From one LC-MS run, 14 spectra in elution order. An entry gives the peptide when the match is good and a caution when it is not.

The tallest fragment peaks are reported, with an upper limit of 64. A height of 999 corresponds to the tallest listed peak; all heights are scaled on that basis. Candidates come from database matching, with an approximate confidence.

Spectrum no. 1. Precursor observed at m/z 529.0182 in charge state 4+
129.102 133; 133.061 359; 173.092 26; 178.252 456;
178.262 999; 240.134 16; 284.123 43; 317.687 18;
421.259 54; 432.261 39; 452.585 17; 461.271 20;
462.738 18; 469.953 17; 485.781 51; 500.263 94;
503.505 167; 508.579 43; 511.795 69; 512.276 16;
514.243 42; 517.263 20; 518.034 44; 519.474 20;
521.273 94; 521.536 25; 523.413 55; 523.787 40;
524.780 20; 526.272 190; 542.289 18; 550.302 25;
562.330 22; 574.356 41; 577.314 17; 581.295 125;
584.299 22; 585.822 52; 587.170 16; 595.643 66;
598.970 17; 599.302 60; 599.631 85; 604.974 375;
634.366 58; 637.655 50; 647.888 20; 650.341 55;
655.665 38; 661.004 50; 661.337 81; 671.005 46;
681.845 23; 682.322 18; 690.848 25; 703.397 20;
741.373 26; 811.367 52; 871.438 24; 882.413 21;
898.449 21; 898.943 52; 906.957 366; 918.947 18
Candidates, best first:
1. KEKKEVVEEAENGRDAPAN | 90%
Theoretical neutral mass: 2112.0447 Da
Peaks accounted for: 133.061 y1, 240.134 b2-H2O, 284.123 y3-NH3, 421.259 b7^2, 485.781 b8^2, 550.302 b9^2, 577.314 b10-NH3^2, 581.295 b15^3, 585.822 b10^2, 604.974 b16^3, 650.341 b11^2, 661.004 b18^3, 661.337 b18^3 M+1, 682.322 y7-H2O, 871.438 b15^2, 898.449 b16-NH3^2, 906.957 b16^2

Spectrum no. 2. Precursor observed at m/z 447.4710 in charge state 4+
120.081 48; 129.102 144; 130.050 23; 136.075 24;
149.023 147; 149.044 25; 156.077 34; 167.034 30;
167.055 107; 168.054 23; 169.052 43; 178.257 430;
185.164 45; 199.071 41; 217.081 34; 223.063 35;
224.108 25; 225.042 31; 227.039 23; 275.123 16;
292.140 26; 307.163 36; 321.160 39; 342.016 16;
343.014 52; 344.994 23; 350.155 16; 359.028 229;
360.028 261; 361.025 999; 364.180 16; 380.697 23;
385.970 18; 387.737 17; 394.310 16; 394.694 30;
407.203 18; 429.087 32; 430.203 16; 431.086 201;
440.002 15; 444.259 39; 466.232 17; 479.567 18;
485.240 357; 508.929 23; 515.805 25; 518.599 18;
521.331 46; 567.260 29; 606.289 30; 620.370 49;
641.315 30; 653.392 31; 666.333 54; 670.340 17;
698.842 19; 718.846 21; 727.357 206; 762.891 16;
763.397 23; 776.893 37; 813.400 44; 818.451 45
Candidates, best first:
1. GGKNFHFVHRSADVES | 90%
Theoretical neutral mass: 1785.8547 Da
Peaks accounted for: 120.081 F immonium, 217.081 y2-H2O, 321.160 b6^2, 394.694 b7^2, 485.240 b13^3, 641.315 b6, 718.846 b13-NH3^2, 727.357 b13^2, 776.893 b14^2

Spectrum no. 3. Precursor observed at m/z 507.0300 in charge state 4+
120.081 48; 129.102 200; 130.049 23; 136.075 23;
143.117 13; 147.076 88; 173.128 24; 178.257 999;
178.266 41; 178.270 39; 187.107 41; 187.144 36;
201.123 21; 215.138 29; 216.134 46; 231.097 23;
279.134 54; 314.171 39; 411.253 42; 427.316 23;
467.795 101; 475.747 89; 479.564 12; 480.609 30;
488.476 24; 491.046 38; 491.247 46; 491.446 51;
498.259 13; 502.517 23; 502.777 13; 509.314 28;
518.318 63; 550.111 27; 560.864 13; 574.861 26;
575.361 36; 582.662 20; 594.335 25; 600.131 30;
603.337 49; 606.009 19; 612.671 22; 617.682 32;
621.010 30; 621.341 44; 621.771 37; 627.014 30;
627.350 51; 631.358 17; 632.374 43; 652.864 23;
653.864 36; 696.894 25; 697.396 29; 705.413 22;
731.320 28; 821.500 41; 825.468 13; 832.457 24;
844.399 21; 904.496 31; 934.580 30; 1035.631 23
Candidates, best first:
1. SKAVHKAVLTIDEKGTEAAG | 90%
Theoretical neutral mass: 2024.0902 Da
Peaks accounted for: 147.076 y2, 216.134 b2, 411.253 b8^2, 467.795 b9^2, 502.777 parent-NH3^4, 509.314 b10-H2O^2, 518.318 b10^2, 574.861 b11^2, 575.361 b11^2 M+1, 603.337 b17^3, 627.014 b18^3, 627.350 b18^3 M+1, 632.374 b12^2, 696.894 b13^2, 697.396 b13^2 M+1, 821.500 b8, 904.496 b17^2, 934.580 b9, 1035.631 b10

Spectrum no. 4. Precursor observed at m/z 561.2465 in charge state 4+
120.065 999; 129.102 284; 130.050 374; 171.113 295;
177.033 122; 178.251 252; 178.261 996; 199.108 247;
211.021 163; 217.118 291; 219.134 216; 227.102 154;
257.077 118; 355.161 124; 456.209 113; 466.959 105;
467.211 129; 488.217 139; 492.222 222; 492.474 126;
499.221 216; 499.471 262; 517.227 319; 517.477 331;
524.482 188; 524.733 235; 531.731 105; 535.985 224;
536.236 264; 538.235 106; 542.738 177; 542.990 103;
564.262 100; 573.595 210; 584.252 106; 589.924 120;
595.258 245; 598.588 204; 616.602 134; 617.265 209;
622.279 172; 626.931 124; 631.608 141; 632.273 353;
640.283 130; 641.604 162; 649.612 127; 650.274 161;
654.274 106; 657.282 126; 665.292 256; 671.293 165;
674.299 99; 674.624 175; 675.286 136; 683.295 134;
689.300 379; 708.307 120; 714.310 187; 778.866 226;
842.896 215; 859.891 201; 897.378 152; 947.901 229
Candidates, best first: no confident match

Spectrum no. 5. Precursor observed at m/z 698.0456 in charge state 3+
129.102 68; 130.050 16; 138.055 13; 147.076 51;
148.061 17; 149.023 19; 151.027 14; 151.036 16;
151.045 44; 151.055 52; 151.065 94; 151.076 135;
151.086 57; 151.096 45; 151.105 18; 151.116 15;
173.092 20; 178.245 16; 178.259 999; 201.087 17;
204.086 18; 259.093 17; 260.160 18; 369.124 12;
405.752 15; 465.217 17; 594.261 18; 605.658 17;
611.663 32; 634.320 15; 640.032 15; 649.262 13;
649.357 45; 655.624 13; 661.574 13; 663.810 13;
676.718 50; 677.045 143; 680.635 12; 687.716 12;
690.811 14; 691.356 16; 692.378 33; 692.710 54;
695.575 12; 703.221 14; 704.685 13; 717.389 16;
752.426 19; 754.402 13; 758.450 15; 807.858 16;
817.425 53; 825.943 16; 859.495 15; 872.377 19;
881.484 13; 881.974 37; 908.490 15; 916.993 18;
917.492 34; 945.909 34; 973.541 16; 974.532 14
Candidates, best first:
1. VSRKNPKFM[+15.9949]ETVAEKALQ | 90%
Theoretical neutral mass: 2091.1147 Da
Peaks accounted for: 130.050 y1-NH3, 147.076 y1, 260.160 y2, 405.752 b7^2, 676.718 parent-CH4SO^3, 692.378 parent-NH3^3, 692.710 parent-NH3^3 M+1, 717.389 b12^2, 754.402 y13^2, 758.450 y7, 817.425 b14^2, 859.495 y8, 881.484 b15^2, 908.490 b16-NH3^2, 916.993 b16^2, 917.492 b16^2 M+1, 973.541 b17^2

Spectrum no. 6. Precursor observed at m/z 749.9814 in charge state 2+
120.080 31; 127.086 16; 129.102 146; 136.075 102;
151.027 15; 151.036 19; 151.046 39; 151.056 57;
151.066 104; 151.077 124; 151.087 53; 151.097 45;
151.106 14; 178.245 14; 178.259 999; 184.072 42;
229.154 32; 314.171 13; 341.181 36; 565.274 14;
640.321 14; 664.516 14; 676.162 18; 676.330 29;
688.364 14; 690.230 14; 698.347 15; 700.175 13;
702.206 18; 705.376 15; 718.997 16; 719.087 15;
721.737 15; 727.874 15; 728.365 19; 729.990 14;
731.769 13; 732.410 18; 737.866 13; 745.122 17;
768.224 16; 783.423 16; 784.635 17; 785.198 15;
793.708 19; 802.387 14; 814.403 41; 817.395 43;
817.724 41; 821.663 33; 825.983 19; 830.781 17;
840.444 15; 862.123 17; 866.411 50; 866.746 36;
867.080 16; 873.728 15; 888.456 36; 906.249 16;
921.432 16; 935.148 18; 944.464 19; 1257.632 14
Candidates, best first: no peptide assigned

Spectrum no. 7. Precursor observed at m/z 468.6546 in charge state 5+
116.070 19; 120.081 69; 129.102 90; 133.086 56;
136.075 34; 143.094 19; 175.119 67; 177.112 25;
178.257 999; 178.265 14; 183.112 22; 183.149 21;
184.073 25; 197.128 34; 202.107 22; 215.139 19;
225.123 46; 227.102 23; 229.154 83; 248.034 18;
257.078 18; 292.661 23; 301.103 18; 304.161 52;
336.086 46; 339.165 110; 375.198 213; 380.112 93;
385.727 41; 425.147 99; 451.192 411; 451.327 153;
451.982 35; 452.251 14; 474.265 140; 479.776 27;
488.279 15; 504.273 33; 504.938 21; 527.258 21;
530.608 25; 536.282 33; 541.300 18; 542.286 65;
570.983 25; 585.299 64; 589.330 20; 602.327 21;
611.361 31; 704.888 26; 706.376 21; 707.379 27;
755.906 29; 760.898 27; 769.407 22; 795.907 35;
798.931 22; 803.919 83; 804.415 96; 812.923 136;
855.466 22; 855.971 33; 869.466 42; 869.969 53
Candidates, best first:
1. NPSQAKLRRELDESLQVAER | 90%
Theoretical neutral mass: 2338.2353 Da
Peaks accounted for: 175.119 y1, 292.661 y5-H2O^2, 304.161 y2, 375.198 y3, 474.265 y4, 542.286 b14^3, 585.299 y5-NH3, 602.327 y5, 704.888 b12^2, 760.898 b13-NH3^2, 769.407 b13^2, 803.919 b14-H2O^2, 804.415 b14-NH3^2, 812.923 b14^2, 869.466 b15^2, 869.969 b15^2 M+1

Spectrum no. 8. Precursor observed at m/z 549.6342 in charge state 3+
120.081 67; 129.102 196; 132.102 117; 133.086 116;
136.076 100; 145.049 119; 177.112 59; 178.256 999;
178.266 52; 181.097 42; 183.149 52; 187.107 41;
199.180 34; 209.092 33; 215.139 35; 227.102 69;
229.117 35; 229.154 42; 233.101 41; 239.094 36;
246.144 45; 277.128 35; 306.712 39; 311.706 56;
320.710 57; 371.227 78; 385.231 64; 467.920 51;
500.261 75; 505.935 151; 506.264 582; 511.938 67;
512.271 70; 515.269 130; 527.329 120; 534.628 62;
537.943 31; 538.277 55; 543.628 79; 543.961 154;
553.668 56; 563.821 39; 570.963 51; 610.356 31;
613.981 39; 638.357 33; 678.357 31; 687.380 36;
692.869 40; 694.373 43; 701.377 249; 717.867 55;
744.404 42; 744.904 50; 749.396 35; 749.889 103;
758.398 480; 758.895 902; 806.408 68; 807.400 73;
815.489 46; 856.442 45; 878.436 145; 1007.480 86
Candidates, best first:
1. ERIKLEAERFENL | 99%
Theoretical neutral mass: 1645.8788 Da
Peaks accounted for: 120.081 F immonium, 132.102 y1, 229.117 y2-NH3, 246.144 y2, 311.706 b5-H2O^2, 320.710 b5^2, 371.227 int(KLE), 385.231 b6^2, 527.329 b4, 543.628 parent-H2O^3, 543.961 parent-NH3^3, 678.357 y5, 692.869 b11-NH3^2, 701.377 b11^2, 749.396 b12-H2O^2, 749.889 b12-NH3^2, 758.398 b12^2, 807.400 y6, 878.436 y7, 1007.480 y8

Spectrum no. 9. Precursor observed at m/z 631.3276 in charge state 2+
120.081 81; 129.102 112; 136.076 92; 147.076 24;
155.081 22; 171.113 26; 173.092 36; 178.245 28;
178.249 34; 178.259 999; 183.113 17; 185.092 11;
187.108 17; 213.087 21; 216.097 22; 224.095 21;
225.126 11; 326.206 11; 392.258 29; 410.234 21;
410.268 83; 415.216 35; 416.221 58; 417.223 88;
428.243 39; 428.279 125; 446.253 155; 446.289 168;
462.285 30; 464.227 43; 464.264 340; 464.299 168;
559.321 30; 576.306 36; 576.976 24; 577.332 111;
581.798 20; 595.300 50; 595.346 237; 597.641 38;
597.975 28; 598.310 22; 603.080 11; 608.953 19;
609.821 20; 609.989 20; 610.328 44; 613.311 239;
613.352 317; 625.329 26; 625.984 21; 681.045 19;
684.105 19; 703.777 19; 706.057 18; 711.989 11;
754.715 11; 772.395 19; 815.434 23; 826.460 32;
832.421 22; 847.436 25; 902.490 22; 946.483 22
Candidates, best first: no peptide assigned

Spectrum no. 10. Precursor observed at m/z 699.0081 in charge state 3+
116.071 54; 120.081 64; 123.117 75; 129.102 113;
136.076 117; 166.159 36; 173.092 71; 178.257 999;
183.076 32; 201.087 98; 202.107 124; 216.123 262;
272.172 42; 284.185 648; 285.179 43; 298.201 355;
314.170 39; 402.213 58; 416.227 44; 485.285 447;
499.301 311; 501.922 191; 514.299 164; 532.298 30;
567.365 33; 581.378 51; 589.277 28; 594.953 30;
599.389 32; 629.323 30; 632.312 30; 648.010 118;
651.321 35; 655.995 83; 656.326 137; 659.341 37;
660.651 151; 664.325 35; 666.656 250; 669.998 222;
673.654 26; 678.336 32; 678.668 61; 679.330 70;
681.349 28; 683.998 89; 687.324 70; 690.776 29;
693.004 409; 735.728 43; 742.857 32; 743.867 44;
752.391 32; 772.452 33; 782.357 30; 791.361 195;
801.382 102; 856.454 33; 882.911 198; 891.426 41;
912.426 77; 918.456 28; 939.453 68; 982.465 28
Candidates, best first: unknown

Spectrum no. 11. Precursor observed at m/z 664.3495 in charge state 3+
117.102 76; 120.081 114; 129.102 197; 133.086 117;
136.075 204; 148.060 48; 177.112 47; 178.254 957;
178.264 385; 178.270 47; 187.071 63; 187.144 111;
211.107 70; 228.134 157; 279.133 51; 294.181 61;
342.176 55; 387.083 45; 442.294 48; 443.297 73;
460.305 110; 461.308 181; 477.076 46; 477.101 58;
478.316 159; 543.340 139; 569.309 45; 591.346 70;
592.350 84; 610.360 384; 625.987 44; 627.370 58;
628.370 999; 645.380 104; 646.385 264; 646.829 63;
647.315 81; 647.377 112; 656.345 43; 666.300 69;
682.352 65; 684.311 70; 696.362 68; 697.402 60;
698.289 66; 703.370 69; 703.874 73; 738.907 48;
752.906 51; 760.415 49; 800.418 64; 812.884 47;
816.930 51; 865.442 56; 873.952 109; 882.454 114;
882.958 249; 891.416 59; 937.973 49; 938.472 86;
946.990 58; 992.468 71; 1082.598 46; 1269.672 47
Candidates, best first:
1. VQNMLHWSQAVKFQKF | 90%
Theoretical neutral mass: 1990.0247 Da
Peaks accounted for: 120.081 F immonium, 211.107 b2-NH3, 228.134 b2, 294.181 y2, 342.176 b3, 569.309 y4, 697.402 y5, 703.370 y11^2, 703.874 y11^2 M+1, 882.454 y14^2, 937.973 y15-NH3^2, 938.472 y15-NH3^2 M+1, 1082.598 y9

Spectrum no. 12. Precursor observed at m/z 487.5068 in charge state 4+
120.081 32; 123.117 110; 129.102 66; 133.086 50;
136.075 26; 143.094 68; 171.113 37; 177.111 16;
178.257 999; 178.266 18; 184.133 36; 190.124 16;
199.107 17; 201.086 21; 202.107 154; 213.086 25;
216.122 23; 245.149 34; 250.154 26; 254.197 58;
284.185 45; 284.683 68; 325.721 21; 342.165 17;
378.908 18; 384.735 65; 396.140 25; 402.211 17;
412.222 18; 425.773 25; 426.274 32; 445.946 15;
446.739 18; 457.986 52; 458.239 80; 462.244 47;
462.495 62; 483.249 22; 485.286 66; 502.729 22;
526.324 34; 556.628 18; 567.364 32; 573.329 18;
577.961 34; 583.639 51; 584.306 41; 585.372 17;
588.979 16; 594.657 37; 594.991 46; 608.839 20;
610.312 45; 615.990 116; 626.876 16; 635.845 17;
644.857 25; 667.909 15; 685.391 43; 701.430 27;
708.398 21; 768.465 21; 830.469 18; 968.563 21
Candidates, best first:
1. TPDAM[+15.9949]KAAMALEKKLNQA | 85%
2. TPDAMKAAM[+15.9949]ALEKKLNQA | 5%
Too few site-determining ions to place the modification firmly.
Theoretical neutral mass: 1945.9965 Da
Peaks accounted for for the leading candidate: 171.113 a2, 199.107 b2, 201.086 y2-NH3, 462.244 y17^4, 462.495 y17^4 M+1, 483.249 parent-NH3^4, 502.729 b10^2, 573.329 y5, 583.639 y16^3, 608.839 y11^2, 615.990 y17^3, 635.845 y12-NH3^2, 701.430 y6, 708.398 y13^2, 830.469 y7

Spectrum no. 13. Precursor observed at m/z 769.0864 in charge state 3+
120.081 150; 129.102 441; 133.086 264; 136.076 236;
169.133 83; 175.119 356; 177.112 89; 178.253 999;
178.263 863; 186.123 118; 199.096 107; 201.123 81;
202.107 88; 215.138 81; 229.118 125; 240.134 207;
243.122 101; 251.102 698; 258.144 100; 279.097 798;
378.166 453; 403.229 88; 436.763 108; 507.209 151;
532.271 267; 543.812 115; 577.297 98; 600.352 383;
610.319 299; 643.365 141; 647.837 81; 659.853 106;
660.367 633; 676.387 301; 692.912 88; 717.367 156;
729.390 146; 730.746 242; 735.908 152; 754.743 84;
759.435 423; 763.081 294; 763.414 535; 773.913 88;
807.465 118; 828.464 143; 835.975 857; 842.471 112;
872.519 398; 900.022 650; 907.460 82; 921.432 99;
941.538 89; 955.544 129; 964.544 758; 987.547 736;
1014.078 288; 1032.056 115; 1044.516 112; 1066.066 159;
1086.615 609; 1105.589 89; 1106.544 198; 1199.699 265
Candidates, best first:
1. DYVEKGTQGKIVDLVKELDR | 99%
Theoretical neutral mass: 2304.2325 Da
Peaks accounted for: 136.076 Y immonium, 175.119 y1, 186.123 int(KG), 201.123 int(VE-CO), 229.118 int(VE), 240.134 int(EK-H2O), 251.102 a2, 258.144 int(EK), 279.097 b2, 378.166 b3, 403.229 y3, 436.763 y7^2, 507.209 b4, 532.271 y4, 543.812 y9^2, 600.352 y10^2, 610.319 b11^2, 643.365 y17^3, 659.853 b12^2, 660.367 y5, 676.387 y18^3, 692.912 y12^2, 717.367 b13^2, 730.746 y19^3, 759.435 y6, 763.081 parent-H2O^3, 763.414 parent-NH3^3, 773.913 b14^2, 807.465 y14^2, 835.975 y15^2, 872.519 y7, 900.022 y16^2, 921.432 b8, 955.544 y17-H2O^2, 964.544 y17^2, 987.547 y8, 1014.078 y18^2, 1066.066 b19^2, 1086.615 y9, 1106.544 b10, 1199.699 y10

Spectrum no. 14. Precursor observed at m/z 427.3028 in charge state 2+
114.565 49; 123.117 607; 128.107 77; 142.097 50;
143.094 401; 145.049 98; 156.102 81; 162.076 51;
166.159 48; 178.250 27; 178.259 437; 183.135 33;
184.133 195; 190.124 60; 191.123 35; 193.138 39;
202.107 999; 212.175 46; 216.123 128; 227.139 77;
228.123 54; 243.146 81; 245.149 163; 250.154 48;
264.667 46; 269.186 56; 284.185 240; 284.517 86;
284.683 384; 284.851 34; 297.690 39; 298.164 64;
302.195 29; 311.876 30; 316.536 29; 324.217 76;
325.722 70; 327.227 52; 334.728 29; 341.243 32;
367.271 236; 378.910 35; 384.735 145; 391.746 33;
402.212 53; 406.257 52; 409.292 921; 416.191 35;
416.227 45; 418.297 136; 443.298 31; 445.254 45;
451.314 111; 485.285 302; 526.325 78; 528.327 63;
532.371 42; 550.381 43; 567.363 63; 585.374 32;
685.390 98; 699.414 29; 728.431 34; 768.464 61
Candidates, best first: none found

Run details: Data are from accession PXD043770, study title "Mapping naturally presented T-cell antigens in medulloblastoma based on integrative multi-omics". The sample under study is from Homo sapiens. The sample: material: brain tumor tissue; clinical group: medulloblastoma; extract: HLA class II immunoprecipitation (Tü39 and L243). Prep note: protease digestion skipped. Tandem mass spectra were obtained on Orbitrap Fusion Lumos by means of HCD fragmentation.